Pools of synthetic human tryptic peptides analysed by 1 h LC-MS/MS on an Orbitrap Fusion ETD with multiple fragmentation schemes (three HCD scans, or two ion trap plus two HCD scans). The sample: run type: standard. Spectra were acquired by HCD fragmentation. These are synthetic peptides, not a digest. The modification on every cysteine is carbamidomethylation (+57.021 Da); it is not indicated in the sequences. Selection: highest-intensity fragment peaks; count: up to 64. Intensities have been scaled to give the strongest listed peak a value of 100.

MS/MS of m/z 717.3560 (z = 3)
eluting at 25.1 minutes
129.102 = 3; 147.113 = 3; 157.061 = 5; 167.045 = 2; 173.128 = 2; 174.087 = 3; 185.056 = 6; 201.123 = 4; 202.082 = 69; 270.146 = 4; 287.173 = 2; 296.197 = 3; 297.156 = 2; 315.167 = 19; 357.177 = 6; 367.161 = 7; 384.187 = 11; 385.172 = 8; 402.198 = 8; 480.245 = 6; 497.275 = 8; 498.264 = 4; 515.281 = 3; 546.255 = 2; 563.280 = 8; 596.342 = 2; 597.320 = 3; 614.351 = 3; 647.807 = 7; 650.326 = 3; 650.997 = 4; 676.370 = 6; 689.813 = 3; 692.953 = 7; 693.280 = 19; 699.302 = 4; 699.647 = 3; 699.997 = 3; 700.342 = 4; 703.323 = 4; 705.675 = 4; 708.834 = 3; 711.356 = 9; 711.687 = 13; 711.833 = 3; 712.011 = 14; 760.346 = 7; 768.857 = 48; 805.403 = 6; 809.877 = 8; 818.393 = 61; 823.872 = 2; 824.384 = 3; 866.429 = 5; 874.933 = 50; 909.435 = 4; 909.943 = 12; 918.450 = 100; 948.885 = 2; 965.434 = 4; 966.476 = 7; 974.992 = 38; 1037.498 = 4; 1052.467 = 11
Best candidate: SNLSLVNQNKSCEINNSTK
Est. probability: 99%
Elemental formula: C86H148N28O34S
Theoretical neutral mass: 2149.0433 Da
Mass error: +1.3 ppm
Matched intensity: 83%
Bonds covered: 12 of 18
Observed mass: 2149.046 Da
Order not fixed by the main ion series: S1-N2, N9-K10, E13-I14, N15-T18
Identified fragments: [(129.102, "y1-H2O"), (147.113, "y1"), (173.128, "int. LS-CO"), (174.087, "a2"), (185.056, "b2-NH3"), (201.123, "int. LS"), (202.082, "b2"), (287.173, "a3"), (297.156, "b3-H2O"), (315.167, "b3"), (357.177, "int. EIN"), (384.187, "b4-H2O"), (385.172, "b4-NH3"), (402.198, "b4"), (497.275, "b5-H2O"), (515.281, "b5"), (546.255, "y5-NH3"), (563.280, "y5"), (596.342, "b6-H2O"), (597.320, "b6-NH3"), (614.351, "b6"), (647.807, "y11++"), (650.326, "y17+++"), (703.323, "y12-NH3++"), (711.356, "precursor-H2O+++"), (711.687, "precursor-H2O+++ 13C"), (711.833, "y12++"), (760.346, "y13-NH3++"), (768.857, "y13++"), (805.403, "y7"), (809.877, "y14-NH3++"), (818.393, "y14++"), (874.933, "y15++"), (909.435, "y16-H2O++"), (909.943, "y16-NH3++"), (918.450, "y16++"), (965.434, "y8"), (966.476, "y17-NH3++"), (974.992, "y17++"), (1052.467, "y9")]